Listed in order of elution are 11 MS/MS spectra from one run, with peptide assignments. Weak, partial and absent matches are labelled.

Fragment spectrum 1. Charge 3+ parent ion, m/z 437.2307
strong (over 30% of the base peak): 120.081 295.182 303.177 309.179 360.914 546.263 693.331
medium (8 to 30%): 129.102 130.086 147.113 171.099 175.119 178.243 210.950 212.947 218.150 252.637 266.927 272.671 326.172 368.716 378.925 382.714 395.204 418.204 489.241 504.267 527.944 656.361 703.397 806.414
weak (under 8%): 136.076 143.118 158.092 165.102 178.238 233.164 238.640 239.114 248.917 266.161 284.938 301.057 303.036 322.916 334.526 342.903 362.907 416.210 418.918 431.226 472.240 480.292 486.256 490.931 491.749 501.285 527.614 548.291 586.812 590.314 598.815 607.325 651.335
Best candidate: HKTHIFGADGAR, near certain, 99%
Fragment assignments: immonium F 120.081 | y1-NH3 158.092 | y1 175.119 | internal TH 239.114 | b4++ 252.637 | b2 266.161 | y3 303.177 | b5++ 309.179 | b6++ 382.714 | y4 418.204 | precursor-H2O+++ 431.226 | y9++ 472.240 | internal KTHI 480.292 | b4-H2O 486.256 | y5 489.241 | b4 504.267 | y6 546.263 | y11++ 586.812 | y7 693.331 | y8 806.414

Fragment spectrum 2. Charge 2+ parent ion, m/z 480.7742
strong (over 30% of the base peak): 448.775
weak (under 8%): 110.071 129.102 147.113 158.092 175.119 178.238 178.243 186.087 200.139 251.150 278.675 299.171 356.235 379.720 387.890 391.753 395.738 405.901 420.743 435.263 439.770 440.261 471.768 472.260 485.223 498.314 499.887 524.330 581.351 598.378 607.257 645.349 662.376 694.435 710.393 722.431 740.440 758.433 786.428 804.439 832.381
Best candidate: NAIM[Oxidation]AIRR, very likely, 90%
Fragment assignments: a2 158.092 | y1 175.119 | b2 186.087 | b3 299.171 | y6-NH3++ 379.720 | precursor-CH4SO++ 448.775 | precursor-H2O++ 471.768 | precursor-NH3++ 472.260 | y4-NH3 498.314 | y5-CH4SO 598.378 | y5-NH3 645.349 | y5 662.376 | b7-CH4SO 722.431 | y6-NH3 758.433 | b7 786.428

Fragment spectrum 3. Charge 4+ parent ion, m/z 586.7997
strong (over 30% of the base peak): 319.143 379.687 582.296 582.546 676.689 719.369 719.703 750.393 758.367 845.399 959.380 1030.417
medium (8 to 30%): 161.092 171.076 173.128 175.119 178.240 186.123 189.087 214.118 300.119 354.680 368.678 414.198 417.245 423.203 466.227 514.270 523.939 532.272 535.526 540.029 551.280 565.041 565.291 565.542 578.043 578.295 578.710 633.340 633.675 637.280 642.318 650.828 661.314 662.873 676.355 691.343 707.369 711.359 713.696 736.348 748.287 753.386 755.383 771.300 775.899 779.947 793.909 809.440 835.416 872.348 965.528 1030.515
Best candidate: NRHNDVVPTM[Oxidation]AQGVIEYKEK, very likely, 90%
Fragment assignments: b5++ 319.143 | b6++ 368.678 | precursor-H2O++++ 582.296 | precursor-NH3++++ 582.546 | b5 637.280 | b6 736.348 | y13++ 755.383 | y6 809.440 | b7 835.416 | y8 965.528

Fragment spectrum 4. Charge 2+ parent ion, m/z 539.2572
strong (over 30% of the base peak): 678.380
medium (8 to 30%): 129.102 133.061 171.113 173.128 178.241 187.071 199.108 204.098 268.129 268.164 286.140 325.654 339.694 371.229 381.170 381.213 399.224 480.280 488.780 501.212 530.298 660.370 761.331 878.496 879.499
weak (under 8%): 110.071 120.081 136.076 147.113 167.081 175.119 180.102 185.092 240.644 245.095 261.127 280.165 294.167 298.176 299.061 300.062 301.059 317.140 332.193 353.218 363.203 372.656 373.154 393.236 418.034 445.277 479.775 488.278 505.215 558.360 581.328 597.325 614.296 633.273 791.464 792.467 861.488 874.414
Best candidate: LM[Oxidation]PM[Oxidation]QQIAN, very likely, 90%
Fragment assignments: y1 133.061 | y2-NH3 187.071 | y2 204.098 | b2 261.127 | b4 505.215 | b5 633.273 | b6 761.331 | b7 874.414
Further peaks fit a co-eluting peptide: RHVFGESDELIGQK [z=3] - y1 147.113 | b2 294.167 | y3 332.193 | b3 393.236 | y4 445.277 | y5 558.360 | b5 597.325

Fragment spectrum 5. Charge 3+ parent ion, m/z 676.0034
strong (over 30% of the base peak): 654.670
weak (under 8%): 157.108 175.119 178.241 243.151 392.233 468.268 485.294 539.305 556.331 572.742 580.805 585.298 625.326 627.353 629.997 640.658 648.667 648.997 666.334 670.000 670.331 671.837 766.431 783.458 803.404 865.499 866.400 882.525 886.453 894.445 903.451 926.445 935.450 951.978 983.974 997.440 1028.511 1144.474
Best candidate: RSYVSSGEMM[Oxidation]VGGLAPGRR, likely, 80%; else RSYVSSGEM[Oxidation]MVGGLAPGRR, long shot, 10%
Localization is not certain.
Fragment assignments, assuming the first: y1-H2O 157.108 | y1 175.119 | y4++ 243.151 | y8++ 392.233 | y4-NH3 468.268 | y4 485.294 | y5-NH3 539.305 | y5 556.331 | b10++ 572.742 | y11++ 580.805 | precursor-CH4SO+++ 654.670 | precursor-H2O+++ 670.000 | precursor-NH3+++ 670.331 | y8-NH3 766.431 | y8 783.458 | y9-NH3 865.499 | b8 866.400 | y9 882.525 | y18-CH4SO++ 903.451 | b18++ 926.445 | y18++ 935.450 | b9 997.440 | b10 1144.474

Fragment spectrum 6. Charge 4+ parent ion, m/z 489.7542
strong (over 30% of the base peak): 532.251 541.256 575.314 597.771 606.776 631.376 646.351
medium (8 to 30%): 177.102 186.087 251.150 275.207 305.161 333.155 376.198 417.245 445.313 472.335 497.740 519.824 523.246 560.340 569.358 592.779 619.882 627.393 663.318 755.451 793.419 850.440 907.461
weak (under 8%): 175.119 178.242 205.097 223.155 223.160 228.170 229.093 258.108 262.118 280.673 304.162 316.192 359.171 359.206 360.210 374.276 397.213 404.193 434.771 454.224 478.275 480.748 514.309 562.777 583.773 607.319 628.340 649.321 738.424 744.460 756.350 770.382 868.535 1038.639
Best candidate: HLNLEYHSSMIADAVKK, near certain, 99%
Fragment assignments: a2 223.155 | y4++ 223.160 | internal VK 228.170 | b2 251.150 | internal ADA 258.108 | y2 275.207 | y5++ 280.673 | b5++ 304.162 | y6++ 316.192 | y3 374.276 | y4 445.313 | b7++ 454.224 | b4 478.275 | b8++ 497.740 | b9-H2O++ 532.251 | b9++ 541.256 | y5 560.340 | b10-H2O++ 597.771 | b10++ 606.776 | b5 607.319 | y6 631.376 | b11++ 663.318 | y7 744.460 | b13++ 756.350 | b6 770.382

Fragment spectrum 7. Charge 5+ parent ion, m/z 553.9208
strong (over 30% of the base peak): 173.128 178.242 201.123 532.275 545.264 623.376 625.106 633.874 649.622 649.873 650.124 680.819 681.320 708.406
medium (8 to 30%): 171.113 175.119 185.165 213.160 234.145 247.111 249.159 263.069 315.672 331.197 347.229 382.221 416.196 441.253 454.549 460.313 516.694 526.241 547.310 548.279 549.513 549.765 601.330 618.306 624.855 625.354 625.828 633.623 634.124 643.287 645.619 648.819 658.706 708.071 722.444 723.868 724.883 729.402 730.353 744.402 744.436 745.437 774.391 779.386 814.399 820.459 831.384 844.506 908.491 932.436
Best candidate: GLVM[Oxidation]VKPGSIKPHQKVEAQVYILSK, very likely, 90%
Fragment assignments: b2 171.113 | y2 234.145 | y3 347.229 | y4 460.313 | y14+++ 547.310 | y5 623.376 | y19+++ 708.071 | y19+++ M+1 708.406 | y6 722.444 | y14++ 820.459

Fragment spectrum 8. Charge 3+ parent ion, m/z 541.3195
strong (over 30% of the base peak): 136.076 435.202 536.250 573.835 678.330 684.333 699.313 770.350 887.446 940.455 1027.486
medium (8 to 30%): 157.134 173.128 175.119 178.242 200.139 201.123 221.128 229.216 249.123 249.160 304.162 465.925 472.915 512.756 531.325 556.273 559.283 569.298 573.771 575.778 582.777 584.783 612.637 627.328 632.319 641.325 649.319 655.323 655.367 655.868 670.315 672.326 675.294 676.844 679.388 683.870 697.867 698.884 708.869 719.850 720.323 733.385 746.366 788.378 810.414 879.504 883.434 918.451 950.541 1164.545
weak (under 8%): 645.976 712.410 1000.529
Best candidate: AKLYPVASLFTQKR, very likely, 90%
Fragment assignments: immonium Y 136.076 | y1 175.119 | b2 200.139 | y10++ 573.835 | y11++ 655.367 | y11++ M+1 655.868 | y5 679.388 | y7 879.504 | y8 950.541

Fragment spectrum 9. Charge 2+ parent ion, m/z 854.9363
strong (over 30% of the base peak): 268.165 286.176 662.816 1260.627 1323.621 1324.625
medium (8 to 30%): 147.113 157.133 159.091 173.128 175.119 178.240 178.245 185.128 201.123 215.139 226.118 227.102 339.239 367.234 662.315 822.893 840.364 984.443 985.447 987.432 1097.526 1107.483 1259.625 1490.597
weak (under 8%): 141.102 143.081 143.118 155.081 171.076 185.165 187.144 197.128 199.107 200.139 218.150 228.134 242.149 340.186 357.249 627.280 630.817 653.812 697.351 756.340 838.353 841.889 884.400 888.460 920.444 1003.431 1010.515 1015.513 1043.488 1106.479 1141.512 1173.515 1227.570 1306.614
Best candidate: TALVPPSADYSTPPHR, very likely, 90%
Fragment assignments: b2-H2O 155.081 | y1 175.119 | b3-H2O 268.165 | b3 286.176 | b4-H2O 367.234 | y12-H2O++ 653.812 | y12++ 662.816 | b10 1015.513 | y9 1043.488 | y11 1227.570 | y12-H2O 1306.614 | y12 1324.625
Further peaks fit a co-eluting peptide: ALTVPELTQQM[Oxidation]FDAK [z=2] - y1 147.113 | b2 185.128 | y2 218.150 | y5 627.280 | y8 984.443 | y9 1097.526 | y11 1323.621

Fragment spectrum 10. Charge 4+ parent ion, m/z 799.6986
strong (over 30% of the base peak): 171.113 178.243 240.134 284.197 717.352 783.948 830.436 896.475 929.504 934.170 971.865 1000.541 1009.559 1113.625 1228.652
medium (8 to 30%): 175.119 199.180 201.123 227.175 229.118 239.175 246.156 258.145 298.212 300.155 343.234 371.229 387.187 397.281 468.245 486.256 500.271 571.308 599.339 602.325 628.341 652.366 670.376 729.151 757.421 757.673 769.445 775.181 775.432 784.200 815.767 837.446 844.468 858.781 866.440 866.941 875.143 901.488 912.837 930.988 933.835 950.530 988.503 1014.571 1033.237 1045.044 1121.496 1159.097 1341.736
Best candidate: VALLLLEKEVLDKNDM[Oxidation]VELLGPRPFAEK, very likely, 90%
Fragment assignments: b2 171.113 | y2-H2O 258.145 | b3 284.197 | b4 397.281 | y7 844.468 | y15++ 866.440 | y15++ M+1 866.941 | y8 901.488 | y24+++ 933.835 | b25+++ 950.530 | y9 1014.571

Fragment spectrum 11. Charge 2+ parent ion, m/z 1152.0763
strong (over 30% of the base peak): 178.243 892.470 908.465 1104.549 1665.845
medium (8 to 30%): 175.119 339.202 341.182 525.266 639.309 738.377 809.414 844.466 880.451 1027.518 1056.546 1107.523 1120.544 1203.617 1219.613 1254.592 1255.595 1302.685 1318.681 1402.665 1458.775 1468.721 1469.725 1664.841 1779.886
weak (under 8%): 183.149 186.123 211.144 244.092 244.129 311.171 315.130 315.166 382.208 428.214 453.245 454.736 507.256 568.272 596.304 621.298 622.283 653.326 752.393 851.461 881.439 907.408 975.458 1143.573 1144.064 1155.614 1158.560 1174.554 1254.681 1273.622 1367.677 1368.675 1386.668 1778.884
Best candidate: [Gln->pyro-Glu]-QVEGKNPVTIFSLATNEMWR, very likely, 90%
Fragment assignments: y1 175.119 | internal NPV 311.171 | internal EGK 315.166 | b5-H2O 507.256 | b5 525.266 | b6-H2O 621.298 | b6-NH3 622.283 | b6 639.309 | y15-NH3++ 881.439 | y7 907.408 | y9 1107.523 | precursor-NH3++ 1143.573 | y10 1254.592 | y10 M+1 1255.595 | y11 1367.677 | y11 M+1 1368.675 | y12 1468.721 | y14 1664.841 | b16-NH3 1665.845 | y15 1778.884
Further peaks fit a co-eluting peptide: ALQDPNVAAFM[Oxidation]VEPIQGEAGVVVPDPGYLMGVR [z=3] - b4 428.214 | b7 738.377 | b8 809.414 | b9 880.451 | y8 892.470 | b10 1027.518 | y10 1104.549 | b11 1174.554 | y11 1203.617 | b12 1273.622 | y12 1302.685 | b13 1402.665 | y14 1458.775

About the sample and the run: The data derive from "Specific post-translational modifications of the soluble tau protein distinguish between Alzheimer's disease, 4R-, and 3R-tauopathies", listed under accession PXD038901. This sample is of Homo sapiens origin. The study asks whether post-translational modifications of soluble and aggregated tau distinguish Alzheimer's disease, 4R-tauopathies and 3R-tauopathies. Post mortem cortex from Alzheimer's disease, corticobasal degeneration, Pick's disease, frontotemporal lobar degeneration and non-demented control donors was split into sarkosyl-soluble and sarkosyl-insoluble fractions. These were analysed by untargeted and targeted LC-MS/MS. Experimental condition: material: post mortem brain cortex. Protein digestion was performed with trypsin. Mass spectrometer Orbitrap Fusion Lumos, fragmentation HCD.